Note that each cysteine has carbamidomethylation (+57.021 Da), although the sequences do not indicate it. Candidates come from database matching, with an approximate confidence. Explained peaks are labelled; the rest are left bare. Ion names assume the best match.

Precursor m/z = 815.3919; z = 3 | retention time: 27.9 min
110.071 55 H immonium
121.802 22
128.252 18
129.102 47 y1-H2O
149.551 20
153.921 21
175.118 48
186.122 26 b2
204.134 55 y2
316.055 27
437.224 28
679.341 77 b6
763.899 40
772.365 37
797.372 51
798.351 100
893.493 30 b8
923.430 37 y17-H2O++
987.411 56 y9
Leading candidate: GKEQHVTLPTHEVGESM(+15.99)FTDGK with an M+1 precursor
Confidence: 60%
Runners-up: none found
Measured neutral mass: 2443.154 Da (M+1 peak)

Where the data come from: Recorded for this sample: organism: Paraescarpia echinospica with endosymbiont; material: trophosome; setting: deep-sea cold seep. Digestion protease: trypsin. The data come from LTQ Orbitrap.